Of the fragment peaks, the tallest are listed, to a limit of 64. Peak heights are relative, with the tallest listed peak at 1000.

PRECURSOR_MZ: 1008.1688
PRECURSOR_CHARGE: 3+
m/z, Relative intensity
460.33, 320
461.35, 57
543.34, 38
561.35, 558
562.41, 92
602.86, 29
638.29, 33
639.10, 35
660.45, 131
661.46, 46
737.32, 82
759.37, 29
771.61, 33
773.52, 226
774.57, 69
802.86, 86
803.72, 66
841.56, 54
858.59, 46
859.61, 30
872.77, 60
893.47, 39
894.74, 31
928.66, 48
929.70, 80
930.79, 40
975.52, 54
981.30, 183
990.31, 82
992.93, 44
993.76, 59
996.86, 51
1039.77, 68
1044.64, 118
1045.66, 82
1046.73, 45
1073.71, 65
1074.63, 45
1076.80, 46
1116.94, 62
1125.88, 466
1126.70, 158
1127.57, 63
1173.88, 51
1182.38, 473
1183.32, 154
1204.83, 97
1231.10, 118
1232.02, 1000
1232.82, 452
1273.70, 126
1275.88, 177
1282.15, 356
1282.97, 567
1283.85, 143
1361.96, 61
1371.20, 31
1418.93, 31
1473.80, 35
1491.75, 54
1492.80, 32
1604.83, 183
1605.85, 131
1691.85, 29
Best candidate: (cam)-ILGQEGDASYLASEISTWDGVIVTPSEK
Match confidence: uncertain
Could also be: ILGQEGD(cam)ASYLASEISTWDGVIVTPSEK, outside chance
Precursor neutral mass: 3021.485 Da
Ions assigned (top candidate): 460.33 y4+, 561.35 y5+, 660.45 y6+, 773.52 y7+, 929.70 y9+, 1044.64 y10+, 1418.93 y13+, 841.56 b8+, 928.66 b9+, 1275.88 b12+, 1491.75 b14+, 1604.83 b15+, 802.86 b15++, 1691.85 b16+, 990.31 b18++, 1125.88 b21++, 1182.38 b22++, 1232.02 b23++, 1282.15 b24++, 543.34 y5-H2O+, 1473.80 b14-H2O+, 737.32 b14-H2O++, 981.30 b18-H2O++, 461.35 y4+ iso1, 562.41 y5+ iso1, 661.46 y6+ iso1, 774.57 y7+ iso1, 930.79 y9+ iso1, 1045.66 y10+ iso1, 1492.80 b14+ iso1, 1605.85 b15+ iso1

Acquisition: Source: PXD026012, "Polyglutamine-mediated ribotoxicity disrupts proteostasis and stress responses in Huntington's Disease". Species in the dataset: Homo sapiens and Mus musculus. The digest was prepared with trypsin. Fragments were measured at unit resolution, so match them within 0.5 m/z.